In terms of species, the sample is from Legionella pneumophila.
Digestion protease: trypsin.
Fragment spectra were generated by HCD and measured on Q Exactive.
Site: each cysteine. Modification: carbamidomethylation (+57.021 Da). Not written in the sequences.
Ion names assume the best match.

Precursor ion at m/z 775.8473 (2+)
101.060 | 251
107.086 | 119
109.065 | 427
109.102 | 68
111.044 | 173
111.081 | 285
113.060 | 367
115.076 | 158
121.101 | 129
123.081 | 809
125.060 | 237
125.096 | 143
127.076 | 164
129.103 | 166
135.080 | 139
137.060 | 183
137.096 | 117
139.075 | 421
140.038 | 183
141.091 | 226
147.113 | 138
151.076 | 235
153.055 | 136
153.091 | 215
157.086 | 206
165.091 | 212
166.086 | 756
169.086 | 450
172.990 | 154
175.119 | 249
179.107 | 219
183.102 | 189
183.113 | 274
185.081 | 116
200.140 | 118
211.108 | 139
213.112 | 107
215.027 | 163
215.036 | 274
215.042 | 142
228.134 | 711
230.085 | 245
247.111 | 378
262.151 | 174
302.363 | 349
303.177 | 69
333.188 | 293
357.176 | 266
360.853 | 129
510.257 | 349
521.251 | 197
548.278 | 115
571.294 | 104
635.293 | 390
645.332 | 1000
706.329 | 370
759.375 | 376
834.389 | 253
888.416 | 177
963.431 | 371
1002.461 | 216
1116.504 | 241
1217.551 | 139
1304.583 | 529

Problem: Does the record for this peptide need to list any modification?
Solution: Yes. Mods: oxidation on M2.

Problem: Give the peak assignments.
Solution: 175.12 y1 +R | 262.15 y2 +S | 333.19 y3 +A | 548.28 y5 +SQ | 645.33 y6 +P | 759.38 y7 +N | 888.42 y8 +E | 1002.46 y9 +N | 1116.50 y10 +N | 1217.55 y11 +T | 1304.58 y12 +S | 247.11 b2 +VM[Oxidation] | 183.11 b2-CH4SO

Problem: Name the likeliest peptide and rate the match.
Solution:
1. VM[Oxidation]STNNENPSQASR 99%

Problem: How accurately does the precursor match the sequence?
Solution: +0.6 ppm, based on a calculated m/z of 775.8468.

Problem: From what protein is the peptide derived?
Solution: Nodulation protein E (JBJ86_11725, A0AAN2UYH0), residues 205 to 218 (not unique: other genes encoding it, 3).